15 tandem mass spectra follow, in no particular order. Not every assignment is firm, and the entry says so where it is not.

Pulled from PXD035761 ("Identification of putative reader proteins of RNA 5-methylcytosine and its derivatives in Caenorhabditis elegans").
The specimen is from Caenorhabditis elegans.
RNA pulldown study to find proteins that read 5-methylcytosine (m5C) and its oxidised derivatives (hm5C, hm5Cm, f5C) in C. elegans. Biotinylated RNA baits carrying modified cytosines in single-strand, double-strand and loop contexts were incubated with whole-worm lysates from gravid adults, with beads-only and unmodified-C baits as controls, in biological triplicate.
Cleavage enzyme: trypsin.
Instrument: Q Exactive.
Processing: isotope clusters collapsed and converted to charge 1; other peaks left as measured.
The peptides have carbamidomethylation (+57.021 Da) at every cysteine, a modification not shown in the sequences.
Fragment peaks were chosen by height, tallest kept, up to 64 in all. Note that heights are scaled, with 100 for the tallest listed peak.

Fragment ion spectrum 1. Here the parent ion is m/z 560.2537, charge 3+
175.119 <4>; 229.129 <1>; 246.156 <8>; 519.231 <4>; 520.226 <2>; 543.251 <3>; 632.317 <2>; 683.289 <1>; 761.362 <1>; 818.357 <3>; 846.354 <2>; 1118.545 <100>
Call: ENSGRQMNGWDEVR as its M+1 isotope (confidence 60%)
Ion assignments:
175.119  y1
761.362  y6

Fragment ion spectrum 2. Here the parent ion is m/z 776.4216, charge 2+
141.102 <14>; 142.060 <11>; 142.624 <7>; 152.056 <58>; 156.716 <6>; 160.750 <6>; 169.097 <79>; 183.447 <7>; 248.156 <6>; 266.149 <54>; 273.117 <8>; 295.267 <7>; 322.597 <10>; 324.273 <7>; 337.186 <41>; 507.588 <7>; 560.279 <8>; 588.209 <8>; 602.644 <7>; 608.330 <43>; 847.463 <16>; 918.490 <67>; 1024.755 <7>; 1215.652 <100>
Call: [+26.0157]-AAPAPTVAAPASSSVTK (confidence 40%)
Ion assignments:
141.102  a2
169.097  b2
248.156  y2
266.149  b3
337.186  b4
608.330  y6
847.463  y9
918.490  y10
1215.652  y13

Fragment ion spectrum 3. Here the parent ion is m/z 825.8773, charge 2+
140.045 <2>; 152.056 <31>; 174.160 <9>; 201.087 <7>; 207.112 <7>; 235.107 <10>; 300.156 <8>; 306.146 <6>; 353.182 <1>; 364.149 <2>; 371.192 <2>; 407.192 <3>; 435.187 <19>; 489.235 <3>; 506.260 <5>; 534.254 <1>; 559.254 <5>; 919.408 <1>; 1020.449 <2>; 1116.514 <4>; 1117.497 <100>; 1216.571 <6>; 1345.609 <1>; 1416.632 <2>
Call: no peptide assigned

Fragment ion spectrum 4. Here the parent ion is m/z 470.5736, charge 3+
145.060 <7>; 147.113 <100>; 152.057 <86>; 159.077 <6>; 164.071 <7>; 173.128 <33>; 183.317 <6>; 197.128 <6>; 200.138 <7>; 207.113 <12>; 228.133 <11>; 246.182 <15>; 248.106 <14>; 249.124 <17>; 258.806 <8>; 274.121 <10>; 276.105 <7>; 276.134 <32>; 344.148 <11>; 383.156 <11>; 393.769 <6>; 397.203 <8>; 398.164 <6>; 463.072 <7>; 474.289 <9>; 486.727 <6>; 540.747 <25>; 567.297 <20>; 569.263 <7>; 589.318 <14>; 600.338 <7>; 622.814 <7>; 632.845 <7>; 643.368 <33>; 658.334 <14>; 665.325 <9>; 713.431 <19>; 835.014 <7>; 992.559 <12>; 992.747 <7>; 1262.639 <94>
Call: FERPQYN[+0.9840]DLVK (confidence 99%)
Ion assignments:
147.113  y1
246.182  y2
249.124  a2
344.148  internal N[+0.9840]DL
474.289  y4
567.297  y9^2+
589.318  y5
622.814  y10-18^2+
658.334  b5
1262.639  y10

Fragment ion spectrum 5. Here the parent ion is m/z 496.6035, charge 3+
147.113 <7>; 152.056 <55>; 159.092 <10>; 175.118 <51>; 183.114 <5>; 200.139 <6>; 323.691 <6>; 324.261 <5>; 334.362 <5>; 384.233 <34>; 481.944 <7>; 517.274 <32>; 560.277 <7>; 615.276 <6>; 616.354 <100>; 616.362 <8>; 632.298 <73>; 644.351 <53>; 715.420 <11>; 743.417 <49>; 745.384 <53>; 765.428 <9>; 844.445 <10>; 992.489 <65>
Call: LRNPYVIN[+0.9840]NLDR (confidence 95%)
Ion assignments:
175.118  y1
384.233  b3
517.274  y4
615.276  y5-17
616.354  a5
632.298  y5
644.351  b5
715.420  a6
743.417  b6
745.384  y6
844.445  y7

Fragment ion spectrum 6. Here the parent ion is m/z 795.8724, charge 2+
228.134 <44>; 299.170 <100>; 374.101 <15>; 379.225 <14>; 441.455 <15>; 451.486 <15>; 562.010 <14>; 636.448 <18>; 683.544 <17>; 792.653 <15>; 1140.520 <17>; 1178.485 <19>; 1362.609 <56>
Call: no peptide assigned

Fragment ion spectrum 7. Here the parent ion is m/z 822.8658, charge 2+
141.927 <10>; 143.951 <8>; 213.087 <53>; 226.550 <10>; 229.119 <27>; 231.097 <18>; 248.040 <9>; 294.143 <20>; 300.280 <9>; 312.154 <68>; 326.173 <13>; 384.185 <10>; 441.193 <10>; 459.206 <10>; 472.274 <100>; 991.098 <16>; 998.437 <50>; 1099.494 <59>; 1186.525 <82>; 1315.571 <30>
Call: ETVESTENGN[-17.0265]EPVEK (confidence 20%); else ETVESTEN[-17.0265]GNEPVEK (confidence 20%)
Ion assignments under the best match:
213.087  b2-18
229.119  internal VE
231.097  b2
312.154  b3-18
326.173  internal EPV
441.193  b4-18
459.206  b4
472.274  y4
998.437  y9
1099.494  y10
1186.525  y11
1315.571  y12

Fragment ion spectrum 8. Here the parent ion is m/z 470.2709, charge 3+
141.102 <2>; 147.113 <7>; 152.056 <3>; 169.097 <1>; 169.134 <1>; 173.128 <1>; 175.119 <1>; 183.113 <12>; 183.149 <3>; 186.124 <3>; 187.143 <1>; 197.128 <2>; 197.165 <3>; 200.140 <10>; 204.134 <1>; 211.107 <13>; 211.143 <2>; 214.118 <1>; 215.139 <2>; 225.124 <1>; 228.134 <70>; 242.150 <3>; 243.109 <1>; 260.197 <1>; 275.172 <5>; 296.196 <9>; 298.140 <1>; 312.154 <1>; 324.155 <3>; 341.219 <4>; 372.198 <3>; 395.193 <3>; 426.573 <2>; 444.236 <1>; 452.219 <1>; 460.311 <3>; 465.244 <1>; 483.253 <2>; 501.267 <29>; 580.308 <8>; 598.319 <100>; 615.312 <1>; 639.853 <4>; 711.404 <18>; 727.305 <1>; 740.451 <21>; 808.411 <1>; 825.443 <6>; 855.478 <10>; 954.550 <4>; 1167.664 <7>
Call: IQNVVN[+0.9840]ALQRPR (confidence 45%)
Ion assignments:
175.119  y1
225.124  b2-17
242.150  b2
639.853  y11-17^2+
740.451  y6
855.478  y7
954.550  y8
1167.664  y10

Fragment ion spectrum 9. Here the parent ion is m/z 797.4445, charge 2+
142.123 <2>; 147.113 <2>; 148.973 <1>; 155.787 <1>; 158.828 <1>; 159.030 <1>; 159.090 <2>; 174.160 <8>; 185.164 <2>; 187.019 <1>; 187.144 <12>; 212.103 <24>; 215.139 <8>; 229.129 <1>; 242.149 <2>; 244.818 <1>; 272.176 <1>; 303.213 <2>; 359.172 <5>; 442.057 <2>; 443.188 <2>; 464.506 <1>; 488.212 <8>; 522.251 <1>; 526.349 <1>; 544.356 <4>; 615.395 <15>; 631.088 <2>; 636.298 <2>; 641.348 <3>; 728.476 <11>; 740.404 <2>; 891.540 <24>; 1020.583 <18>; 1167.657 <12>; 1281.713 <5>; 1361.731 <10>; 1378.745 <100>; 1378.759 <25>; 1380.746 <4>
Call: LTPNFEYIAQLRK as its M+1 isotope (confidence 99%)
Ion assignments:
147.113  y1
187.144  a2
212.103  internal PN
215.139  b2
242.149  internal QL
303.213  y2
359.172  internal PNF
488.212  internal PNFE
526.349  y4-18
544.356  y4
615.395  y5
641.348  y10^2+
728.476  y6
740.404  y12^2+
891.540  y7
1020.583  y8
1167.657  y9
1361.731  y11-17
1378.745  y11

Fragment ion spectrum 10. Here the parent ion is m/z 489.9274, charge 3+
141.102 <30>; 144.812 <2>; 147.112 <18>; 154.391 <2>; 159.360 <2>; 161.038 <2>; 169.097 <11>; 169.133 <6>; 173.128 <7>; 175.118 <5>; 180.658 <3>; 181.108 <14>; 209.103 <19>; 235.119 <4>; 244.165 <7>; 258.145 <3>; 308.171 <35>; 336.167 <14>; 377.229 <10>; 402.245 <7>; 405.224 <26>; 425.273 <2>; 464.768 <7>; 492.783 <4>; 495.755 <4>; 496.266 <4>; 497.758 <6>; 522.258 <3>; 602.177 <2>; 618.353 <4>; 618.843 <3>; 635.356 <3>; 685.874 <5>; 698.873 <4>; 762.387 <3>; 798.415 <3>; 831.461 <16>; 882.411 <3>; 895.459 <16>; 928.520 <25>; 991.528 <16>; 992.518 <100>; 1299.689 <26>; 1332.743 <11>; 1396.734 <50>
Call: APVAHPPYIN[+0.9840]M[+15.9949]IK (confidence 95%)
Ion assignments:
141.102  a2
147.112  y1
169.097  b2
181.108  internal AH-28
209.103  internal AH
235.119  internal HP
308.171  internal VAH
405.224  internal PVAH
522.258  y4
635.356  y5
698.873  y12^2+
798.415  y6
831.461  y7-64
895.459  y7
928.520  b9-18
992.518  y8
1299.689  y11
1332.743  y12-64
1396.734  y12

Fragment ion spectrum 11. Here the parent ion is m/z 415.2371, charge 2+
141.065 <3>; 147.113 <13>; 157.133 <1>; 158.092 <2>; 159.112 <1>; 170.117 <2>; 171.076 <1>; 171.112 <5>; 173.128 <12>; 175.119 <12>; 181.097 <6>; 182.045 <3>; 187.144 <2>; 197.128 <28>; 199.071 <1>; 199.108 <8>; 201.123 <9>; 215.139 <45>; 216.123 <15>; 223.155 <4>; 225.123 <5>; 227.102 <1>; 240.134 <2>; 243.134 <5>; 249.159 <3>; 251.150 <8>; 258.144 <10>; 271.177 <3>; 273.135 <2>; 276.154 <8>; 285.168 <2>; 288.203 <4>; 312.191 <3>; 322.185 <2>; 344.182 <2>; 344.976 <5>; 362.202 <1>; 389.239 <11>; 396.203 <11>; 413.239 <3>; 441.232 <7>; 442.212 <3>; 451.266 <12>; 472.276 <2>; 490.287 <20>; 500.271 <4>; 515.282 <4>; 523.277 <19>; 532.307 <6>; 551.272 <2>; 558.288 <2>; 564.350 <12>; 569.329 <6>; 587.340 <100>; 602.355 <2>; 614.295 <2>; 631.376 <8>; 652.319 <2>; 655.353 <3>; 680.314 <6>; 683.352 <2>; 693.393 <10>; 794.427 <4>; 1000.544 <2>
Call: ELPTLEK (confidence 85%)
Ion assignments:
147.113  y1
171.112  internal PT-28
181.097  internal PT-18
199.108  internal PT
215.139  a2
225.123  b2-18
243.134  b2
258.144  y2-18
276.154  y2
285.168  y5-18^2+
312.191  a3
344.182  internal TLE
389.239  y3
413.239  a4
441.232  b4
472.276  y4-18
490.287  y4
569.329  y5-18
587.340  y5

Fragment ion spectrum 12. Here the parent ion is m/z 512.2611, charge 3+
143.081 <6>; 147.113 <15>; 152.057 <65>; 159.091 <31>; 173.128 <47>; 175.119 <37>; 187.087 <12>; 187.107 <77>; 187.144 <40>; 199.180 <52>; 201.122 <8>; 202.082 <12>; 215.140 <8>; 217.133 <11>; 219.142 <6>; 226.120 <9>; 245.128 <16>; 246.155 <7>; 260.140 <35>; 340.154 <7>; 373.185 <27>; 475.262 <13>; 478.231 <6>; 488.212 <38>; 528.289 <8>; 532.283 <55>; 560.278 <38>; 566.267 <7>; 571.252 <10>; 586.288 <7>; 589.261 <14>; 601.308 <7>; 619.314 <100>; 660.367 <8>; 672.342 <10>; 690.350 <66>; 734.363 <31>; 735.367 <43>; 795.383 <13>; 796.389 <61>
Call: AAPFQDTLASGTQAR as its M+1 isotope (confidence 99%)
Ion assignments:
143.081  b2
175.119  y1
246.155  y2
373.185  internal PFQ
475.262  y4
488.212  internal PFQD
532.283  y5
589.261  internal PFQDT
601.308  y6-18
619.314  y6
672.342  y7-18
690.350  y7

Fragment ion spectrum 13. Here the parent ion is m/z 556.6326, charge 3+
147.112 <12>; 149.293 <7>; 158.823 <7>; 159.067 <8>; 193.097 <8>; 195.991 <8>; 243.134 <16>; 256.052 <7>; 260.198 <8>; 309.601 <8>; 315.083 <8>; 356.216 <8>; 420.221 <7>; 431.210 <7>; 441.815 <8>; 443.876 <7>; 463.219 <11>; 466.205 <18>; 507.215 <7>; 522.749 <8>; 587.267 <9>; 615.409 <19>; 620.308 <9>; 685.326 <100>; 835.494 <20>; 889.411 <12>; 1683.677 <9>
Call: ALRNDDFGYLELLK as its M+1 isotope (confidence 90%)
Ion assignments:
147.112  y1
243.134  internal LE
260.198  y2
356.216  internal LEL
463.219  internal GYLE
615.409  y5
685.326  b6
835.494  y7
889.411  b8

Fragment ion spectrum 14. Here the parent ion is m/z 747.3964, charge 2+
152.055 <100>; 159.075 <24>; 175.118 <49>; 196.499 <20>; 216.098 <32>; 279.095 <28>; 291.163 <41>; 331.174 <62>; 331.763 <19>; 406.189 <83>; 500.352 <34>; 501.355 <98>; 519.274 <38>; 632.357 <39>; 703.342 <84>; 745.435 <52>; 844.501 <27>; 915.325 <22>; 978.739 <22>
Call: SAENTFVIILN[+0.9840]GSK (confidence 99%)
Ion assignments:
159.075  b2
291.163  y3
406.189  y4
519.274  y5
632.357  y6
745.435  y7
844.501  y8

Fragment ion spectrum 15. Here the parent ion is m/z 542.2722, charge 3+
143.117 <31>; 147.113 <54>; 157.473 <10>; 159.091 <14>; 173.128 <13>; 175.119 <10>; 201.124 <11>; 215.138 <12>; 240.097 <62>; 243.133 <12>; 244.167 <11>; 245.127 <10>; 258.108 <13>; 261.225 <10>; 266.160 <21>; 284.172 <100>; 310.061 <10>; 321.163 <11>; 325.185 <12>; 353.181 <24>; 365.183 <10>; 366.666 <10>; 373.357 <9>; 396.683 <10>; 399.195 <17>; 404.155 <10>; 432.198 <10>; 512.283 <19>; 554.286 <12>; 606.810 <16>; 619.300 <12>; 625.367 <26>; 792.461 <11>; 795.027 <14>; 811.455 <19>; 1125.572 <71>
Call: EQLEPGCSVLLN[+0.9840]HK (confidence 99%)
Ion assignments:
147.113  y1
215.138  internal LE-28
240.097  b2-18
243.133  internal LE
258.108  b2
266.160  y2-18
284.172  y2
353.181  b3-18
399.195  y3
512.283  y4
554.286  y10-18^2+
619.300  y11-17^2+
625.367  y5
1125.572  y10